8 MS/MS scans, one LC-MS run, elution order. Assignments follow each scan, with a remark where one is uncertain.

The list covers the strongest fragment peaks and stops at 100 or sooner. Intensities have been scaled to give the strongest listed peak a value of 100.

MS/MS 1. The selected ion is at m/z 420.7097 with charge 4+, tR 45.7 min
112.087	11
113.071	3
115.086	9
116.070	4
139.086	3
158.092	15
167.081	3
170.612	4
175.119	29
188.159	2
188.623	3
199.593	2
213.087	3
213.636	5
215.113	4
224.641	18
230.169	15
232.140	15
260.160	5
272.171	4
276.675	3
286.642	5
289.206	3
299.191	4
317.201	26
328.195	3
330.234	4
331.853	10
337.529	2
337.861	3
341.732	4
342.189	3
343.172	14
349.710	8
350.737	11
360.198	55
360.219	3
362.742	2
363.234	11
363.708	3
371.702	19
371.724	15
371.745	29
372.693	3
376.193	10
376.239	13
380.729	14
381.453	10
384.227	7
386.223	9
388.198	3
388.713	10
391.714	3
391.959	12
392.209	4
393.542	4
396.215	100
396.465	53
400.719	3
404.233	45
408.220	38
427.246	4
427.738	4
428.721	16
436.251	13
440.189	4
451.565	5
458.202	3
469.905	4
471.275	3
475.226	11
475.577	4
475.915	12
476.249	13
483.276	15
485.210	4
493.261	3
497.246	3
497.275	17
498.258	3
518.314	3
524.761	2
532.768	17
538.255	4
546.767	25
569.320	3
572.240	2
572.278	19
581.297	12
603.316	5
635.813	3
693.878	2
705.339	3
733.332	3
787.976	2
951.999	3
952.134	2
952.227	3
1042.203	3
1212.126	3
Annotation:
y(1)+ +R	175.119
y(2)+ +G	232.140
y(3)+ +Q	360.198
y(4)+ +D	475.226
y(5)+ +P	572.278
y(5)++	286.642
y(7)++ +QR	428.721
b(1)+ +(+229.16)-S	317.201
b(2)+ +S	404.233
y(1)-NH3+	158.092
y(2)-NH3+	215.113
y(3)-H2O+	342.189
y(3)-NH3+	343.172
y(4)-NH3+	458.202
y(8)-NH3++	498.258
b(2)-H2O+	386.223
b(3)-H2O+	483.276
b(5)-H3PO4++	363.708
b(6)-H3PO4++	427.738
a(1)+	289.206
a(2)+	376.239
p-H3PO4++++	396.215
int. PD	213.087
int. QRPD	497.246
imm R-NH3	112.087
tag ion	230.169
p-H3PO4++++ M+1	396.465
Interpretation: (+229.16)-SSPS(+79.97)RQRPDQGR, 85% or (+229.16)-SS(+79.97)PSRQRPDQGR, 15%
Positional isomers that this scan does not fully resolve.
Theoretical neutral mass: 1678.8103 Da
Backbone bonds with an ion: 8 of 11
Protein match: Trichohyalin-plectin-homology domain-containing protein (CHLRE_14g629200v5, A8IUX7)
Order not fixed by the main ion series: P3-R5, Q6-R7

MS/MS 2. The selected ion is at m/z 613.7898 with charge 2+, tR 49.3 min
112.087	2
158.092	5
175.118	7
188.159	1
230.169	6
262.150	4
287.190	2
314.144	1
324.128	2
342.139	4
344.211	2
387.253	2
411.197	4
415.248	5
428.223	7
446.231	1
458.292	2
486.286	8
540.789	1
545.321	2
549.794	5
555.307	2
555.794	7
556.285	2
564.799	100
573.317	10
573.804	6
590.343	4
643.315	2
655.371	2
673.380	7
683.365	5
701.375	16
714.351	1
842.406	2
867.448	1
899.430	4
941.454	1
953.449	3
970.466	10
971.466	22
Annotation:
y(1)+ +R	175.118
y(2)+ +S	262.150
b(1)+ +(+229.16)-G	287.190
b(2)+ +G	344.211
b(3)+ +A	415.248
b(4)+ +A	486.286
b(5)+ +S	573.317
b(6)+ +Q	701.375
y(1)-NH3+	158.092
y(4)-H3PO4+	428.223
y(5)-H3PO4+	556.285
y(6)-H3PO4+	643.315
y(7)-H3PO4+	714.351
y(9)-H3PO4+	842.406
b(5)-H2O+	555.307
b(6)-H2O+	683.365
b(8)-H3PO4+	867.448
a(3)+	387.253
a(4)+	458.292
a(5)+	545.321
a(6)+	673.380
p-H3PO4++	564.799
imm R-NH3	112.087
tag ion	230.169
Interpretation: (+229.16)-GGAASQPS(+79.97)SR, 95%
Theoretical neutral mass: 1225.5655 Da
Backbone bonds with an ion: 8 of 9
Protein match: Uncharacterized protein (CHLRE_15g640000v5, A0A2K3CWN0)
Order not fixed by the main ion series: P7-S8

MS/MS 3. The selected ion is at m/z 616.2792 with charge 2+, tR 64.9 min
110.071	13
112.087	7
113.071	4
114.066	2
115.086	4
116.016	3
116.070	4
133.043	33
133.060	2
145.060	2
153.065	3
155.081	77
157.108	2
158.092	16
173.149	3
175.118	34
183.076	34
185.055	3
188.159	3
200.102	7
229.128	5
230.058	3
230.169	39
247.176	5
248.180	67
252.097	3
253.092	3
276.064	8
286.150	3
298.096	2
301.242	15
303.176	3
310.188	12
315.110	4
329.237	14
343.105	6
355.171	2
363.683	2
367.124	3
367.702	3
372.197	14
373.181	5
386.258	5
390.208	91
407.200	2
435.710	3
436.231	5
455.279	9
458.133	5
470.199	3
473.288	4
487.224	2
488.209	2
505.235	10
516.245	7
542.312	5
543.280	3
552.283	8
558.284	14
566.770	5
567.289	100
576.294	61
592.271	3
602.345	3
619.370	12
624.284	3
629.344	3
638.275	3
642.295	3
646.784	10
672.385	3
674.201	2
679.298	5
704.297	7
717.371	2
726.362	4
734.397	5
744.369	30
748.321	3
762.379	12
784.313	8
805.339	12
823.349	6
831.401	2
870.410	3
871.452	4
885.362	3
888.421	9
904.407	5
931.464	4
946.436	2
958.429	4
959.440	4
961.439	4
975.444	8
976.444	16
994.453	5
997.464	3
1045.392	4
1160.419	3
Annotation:
y(1)+ +R	175.118
y(3)+ +GA	303.176
y(4)+ +S	390.208
y(5)+ +D	505.235
y(6)+ +S	592.271
y(7)+ +S	679.298
b(1)+ +(+229.16)-V	329.237
b(2)+ +G	386.258
y(1)-H2O+	157.108
y(1)-NH3+	158.092
y(2)-NH3+	229.128
y(3)-NH3+	286.150
y(4)-H2O+	372.197
y(4)-NH3+	373.181
y(5)-H2O+	487.224
y(5)-NH3+	488.209
y(8)-H3PO4+	748.321
y(9)-H3PO4+	805.339
b(3)-H3PO4+	455.279
b(4)-H3PO4+	542.312
b(5)-H3PO4+	629.344
b(6)-H3PO4+	744.369
b(7)-H3PO4+	831.401
b(8)-H3PO4+	888.421
a(1)+	301.242
p-H3PO4++	567.289
imm R-NH3	112.087
tag ion	230.169
Interpretation: (+229.16)-VGS(+79.97)SSDSGAR, 90% or (+229.16)-VGSS(+79.97)SDSGAR, 5%
Positional isomers that this scan does not fully resolve.
Theoretical neutral mass: 1230.5445 Da
Backbone bonds with an ion: 8 of 9
Protein match: Protein kinase domain-containing protein (CHLRE_17g739250v5, A0A2K3CRL8)
Order not fixed by the main ion series: G8-A9

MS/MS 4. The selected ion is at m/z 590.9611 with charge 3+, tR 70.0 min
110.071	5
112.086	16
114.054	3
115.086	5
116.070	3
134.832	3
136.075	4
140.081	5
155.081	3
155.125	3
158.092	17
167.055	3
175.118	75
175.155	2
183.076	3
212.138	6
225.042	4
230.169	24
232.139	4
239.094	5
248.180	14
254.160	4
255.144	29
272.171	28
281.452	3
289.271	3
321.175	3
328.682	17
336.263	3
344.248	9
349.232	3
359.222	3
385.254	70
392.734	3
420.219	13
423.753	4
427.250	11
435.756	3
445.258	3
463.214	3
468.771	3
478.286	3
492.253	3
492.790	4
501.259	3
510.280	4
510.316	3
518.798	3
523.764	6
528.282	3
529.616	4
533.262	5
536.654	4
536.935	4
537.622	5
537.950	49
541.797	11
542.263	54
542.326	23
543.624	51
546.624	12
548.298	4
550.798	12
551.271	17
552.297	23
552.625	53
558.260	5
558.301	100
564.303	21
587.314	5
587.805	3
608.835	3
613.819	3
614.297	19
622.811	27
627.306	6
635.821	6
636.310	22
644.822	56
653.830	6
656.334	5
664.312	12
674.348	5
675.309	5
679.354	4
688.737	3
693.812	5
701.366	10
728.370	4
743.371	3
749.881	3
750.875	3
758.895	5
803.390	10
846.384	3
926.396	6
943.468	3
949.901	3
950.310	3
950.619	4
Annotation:
y(1)+ +R	175.118
y(2)+ +P	272.171
y(3)+ +L	385.254
y(5)+ +SD	587.314
y(6)+ +S	674.348
y(7)+ +E	803.390
y(9)++ +SR	523.764
b(9)++	636.310
b(10)++ +D	693.812
y(1)-NH3+	158.092
y(2)-H2O+	254.160
y(2)-NH3+	255.144
y(6)-H2O+	656.334
b(6)-H3PO4++	435.756
b(9)-H2O++	627.306
b(10)-H3PO4++	644.822
b(11)-H3PO4++	701.366
b(12)-H3PO4++	749.881
p-H3PO4+++	558.301
imm R-NH3	112.086
tag ion	230.169
Interpretation: (+229.16)-RATS(+79.97)SRESSDLPR, 65% or (+229.16)-RAT(+79.97)SSRESSDLPR, 25% or (+229.16)-RATSS(+79.97)RESSDLPR, 5%
Positional isomers that this scan does not fully resolve.
Protein match: Uncharacterized protein (CHLRE_16g674600v5, A0A2K3CVH4)

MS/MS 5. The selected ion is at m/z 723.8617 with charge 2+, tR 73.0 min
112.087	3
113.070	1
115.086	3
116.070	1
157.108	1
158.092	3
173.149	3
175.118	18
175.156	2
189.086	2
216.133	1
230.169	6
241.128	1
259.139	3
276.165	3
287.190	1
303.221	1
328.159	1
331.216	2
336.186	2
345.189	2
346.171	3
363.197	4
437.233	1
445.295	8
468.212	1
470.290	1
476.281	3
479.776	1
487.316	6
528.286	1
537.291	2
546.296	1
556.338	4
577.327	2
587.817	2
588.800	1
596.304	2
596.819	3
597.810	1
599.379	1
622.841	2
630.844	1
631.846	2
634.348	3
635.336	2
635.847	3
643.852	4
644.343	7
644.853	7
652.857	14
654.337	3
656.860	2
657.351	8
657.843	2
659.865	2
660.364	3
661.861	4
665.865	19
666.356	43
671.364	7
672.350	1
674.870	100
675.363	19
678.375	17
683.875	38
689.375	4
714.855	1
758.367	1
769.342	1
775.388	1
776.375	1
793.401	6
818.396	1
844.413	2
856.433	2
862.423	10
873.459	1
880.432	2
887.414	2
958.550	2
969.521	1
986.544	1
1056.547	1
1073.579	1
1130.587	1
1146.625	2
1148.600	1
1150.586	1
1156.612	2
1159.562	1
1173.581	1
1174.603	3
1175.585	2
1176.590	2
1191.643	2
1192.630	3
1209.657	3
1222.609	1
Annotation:
y(1)+ +R	175.118
y(2)+ +T	276.165
y(3)+ +S	363.197
y(4)+ +I	476.281
y(5)+ +T	577.327
y(6)+ +T	678.375
y(7)+ +D	793.401
b(1)+ +(+229.16)-T	331.216
b(2)+ +R	487.316
b(4)+ +S(+79.97)D	769.342
y(1)-H2O+	157.108
y(1)-NH3+	158.092
y(2)-NH3+	259.139
y(3)-H2O+	345.189
y(3)-NH3+	346.171
y(6)-H2O+	660.364
y(7)-H2O+	775.388
y(7)-NH3+	776.375
y(8)-H3PO4+	862.423
b(2)-NH3+	470.290
b(3)-H3PO4+	556.338
b(4)-H3PO4+	671.364
b(6)-H3PO4+	873.459
b(6)-H3PO4++	437.233
b(7)-H3PO4+	986.544
b(8)-H3PO4+	1073.579
b(8)-H3PO4++	537.291
b(9)-H3PO4++	587.817
a(1)+	303.221
p-H3PO4++	674.870
p-H2O++	714.855
int. ST	189.086
imm R-NH3	112.087
tag ion	230.169
Interpretation: (+229.16)-TRS(+79.97)DTTISTR, 99%
Theoretical neutral mass: 1445.7078 Da
Backbone bonds with an ion: 9 of 9
Protein match: Uncharacterized protein (CHLRE_12g538050v5, A0A2K3D5A7)
Order not fixed by the main ion series: none

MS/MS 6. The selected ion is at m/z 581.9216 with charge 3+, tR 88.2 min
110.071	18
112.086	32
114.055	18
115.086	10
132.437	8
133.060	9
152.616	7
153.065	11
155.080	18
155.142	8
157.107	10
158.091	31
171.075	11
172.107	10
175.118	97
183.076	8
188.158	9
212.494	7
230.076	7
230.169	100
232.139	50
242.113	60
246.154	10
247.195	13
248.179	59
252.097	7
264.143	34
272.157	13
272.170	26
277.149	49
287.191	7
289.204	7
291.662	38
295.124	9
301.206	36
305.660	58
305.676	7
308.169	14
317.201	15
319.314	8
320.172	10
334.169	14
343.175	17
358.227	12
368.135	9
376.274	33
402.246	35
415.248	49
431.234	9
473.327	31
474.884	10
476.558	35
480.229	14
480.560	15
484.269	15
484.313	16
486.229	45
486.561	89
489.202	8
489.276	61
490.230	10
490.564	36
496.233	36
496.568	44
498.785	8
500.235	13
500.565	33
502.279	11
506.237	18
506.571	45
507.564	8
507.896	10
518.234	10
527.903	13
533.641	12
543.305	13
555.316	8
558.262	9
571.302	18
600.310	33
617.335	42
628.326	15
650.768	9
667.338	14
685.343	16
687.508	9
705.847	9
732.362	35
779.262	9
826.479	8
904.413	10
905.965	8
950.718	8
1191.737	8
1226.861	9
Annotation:
y(1)+ +R	175.118
y(2)+ +G	232.139
y(4)+ +GL	402.246
y(5)+ +S	489.276
y(6)+ +Q	617.335
y(7)+ +D	732.362
y(9)+ +GD	904.413
b(1)+ +(+229.16)-A	301.206
b(2)+ +G	358.227
b(3)+ +G	415.248
b(4)+ +S	502.279
y(1)-H2O+	157.107
y(1)-NH3+	158.091
y(6)-NH3+	600.310
b(4)-H2O+	484.269
b(5)-H3PO4+	571.302
b(6)-H3PO4+	628.326
b(7)-H3PO4+	685.343
int. GGD	230.076
imm R-NH3	112.086
tag ion	230.169
Interpretation: (+229.16)-AGGSS(+79.97)GGGGDDQSGLGR, 90% or (+229.16)-AGGS(+79.97)SGGGGDDQSGLGR, 10%
Positional isomers that this scan does not fully resolve.
Theoretical neutral mass: 1742.7424 Da
Backbone bonds with an ion: 11 of 16
Protein match: VWFA domain-containing protein (CHLRE_12g500550v5, A0A2K3D393)
Order not fixed by the main ion series: S5-G8, G9-D10, G14-L15

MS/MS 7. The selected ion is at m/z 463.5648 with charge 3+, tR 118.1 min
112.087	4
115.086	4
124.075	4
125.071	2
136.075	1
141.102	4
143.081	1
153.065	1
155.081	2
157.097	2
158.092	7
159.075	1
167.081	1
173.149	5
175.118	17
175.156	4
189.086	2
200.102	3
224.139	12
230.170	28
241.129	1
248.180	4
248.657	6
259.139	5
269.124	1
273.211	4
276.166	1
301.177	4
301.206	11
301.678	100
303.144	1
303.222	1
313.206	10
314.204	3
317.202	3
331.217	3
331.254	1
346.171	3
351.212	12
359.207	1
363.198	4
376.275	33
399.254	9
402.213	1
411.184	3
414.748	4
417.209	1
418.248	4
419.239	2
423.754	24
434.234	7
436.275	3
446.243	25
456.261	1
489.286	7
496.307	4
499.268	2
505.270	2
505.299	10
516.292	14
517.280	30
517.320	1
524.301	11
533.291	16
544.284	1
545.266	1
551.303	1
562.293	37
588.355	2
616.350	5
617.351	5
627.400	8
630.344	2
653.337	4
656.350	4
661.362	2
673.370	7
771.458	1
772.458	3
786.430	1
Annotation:
y(1)+ +R	175.118
y(2)+ +T	276.166
y(3)+ +S	363.198
y(4)+ +A	434.234
y(5)+ +A	505.270
y(6)+ +G	562.293
y(7)+ +V	661.362
b(1)+ +(+229.16)-A	301.206
y(1)-NH3+	158.092
y(2)-NH3+	259.139
y(3)-NH3+	346.171
y(4)-NH3+	417.209
y(6)-H2O+	544.284
y(6)-NH3+	545.266
b(3)-H3PO4+	533.291
b(4)-H3PO4+	630.344
b(6)-H3PO4+	786.430
a(1)+	273.211
a(2)+	436.275
int. GAA	200.102
imm R-NH3	112.087
imm Y	136.075
tag ion	230.170
Interpretation: (+229.16)-AYS(+79.97)PVGAASTR, 99%
Theoretical neutral mass: 1387.6700 Da
Backbone bonds with an ion: 8 of 10
Protein match: Uncharacterized protein (CHLRE_11g475600v5, A0A2K3D8B9)
Order not fixed by the main ion series: Y2-P4

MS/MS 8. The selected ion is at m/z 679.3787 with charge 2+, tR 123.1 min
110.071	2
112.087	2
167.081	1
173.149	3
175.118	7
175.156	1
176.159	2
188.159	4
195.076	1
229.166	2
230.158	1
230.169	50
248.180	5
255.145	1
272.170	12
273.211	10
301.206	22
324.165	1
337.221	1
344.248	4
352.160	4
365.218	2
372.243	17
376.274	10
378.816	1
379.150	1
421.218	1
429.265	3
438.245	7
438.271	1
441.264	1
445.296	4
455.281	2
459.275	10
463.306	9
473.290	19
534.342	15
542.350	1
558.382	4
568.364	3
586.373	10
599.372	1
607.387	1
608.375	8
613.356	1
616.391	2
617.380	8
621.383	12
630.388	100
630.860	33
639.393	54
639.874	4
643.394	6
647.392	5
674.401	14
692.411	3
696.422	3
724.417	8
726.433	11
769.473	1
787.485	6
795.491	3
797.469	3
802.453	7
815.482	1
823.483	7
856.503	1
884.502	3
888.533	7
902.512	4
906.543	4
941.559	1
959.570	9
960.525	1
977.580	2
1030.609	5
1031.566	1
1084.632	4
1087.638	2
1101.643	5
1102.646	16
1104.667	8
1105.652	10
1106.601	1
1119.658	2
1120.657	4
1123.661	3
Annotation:
y(1)+ +K(+229.16)	376.274
y(2)+ +S	463.306
y(3)+ +A	534.342
b(1)+ +(+229.16)-A	301.206
b(2)+ +A	372.243
b(3)+ +T	473.290
b(4)+ +L	586.373
b(5)+ +G	643.394
y(4)-H3PO4+	617.380
y(5)-H3PO4+	674.401
y(6)-H3PO4+	787.485
y(7)-H3PO4+	888.533
y(8)-H3PO4+	959.570
b(3)-H2O+	455.281
b(4)-H2O+	568.364
b(6)-H3PO4+	726.433
b(7)-H3PO4+	797.469
b(8)-H3PO4+	884.502
a(1)+	273.211
a(2)+	344.248
a(3)+	445.296
a(4)+	558.382
p-H3PO4++	630.388
tag ion	230.169
Interpretation: (+229.16)-AATLGT(+79.97)ASK(+229.16), 98%
Theoretical neutral mass: 1356.7420 Da
Backbone bonds with an ion: 8 of 8
Protein match: Trichohyalin-plectin-homology domain-containing protein (CHLRE_02g073500v5, A0A2K3DZY8)
Order not fixed by the main ion series: none

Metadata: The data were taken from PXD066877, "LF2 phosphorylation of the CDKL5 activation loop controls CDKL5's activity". Biological source: Chlamydomonas reinhardtii. Flagella proteins separated by SDS-PAGE, in-gel trypsin digestion, TMT 6-plex labelling, high-pH reversed-phase fractionation (8 fractions) or Fe-NTA phosphopeptide enrichment; nanoLC C18 on Q Exactive Plus or Orbitrap Fusion. Digestion of the proteins employed trypsin. The technique used to fragment the peptides was HCD.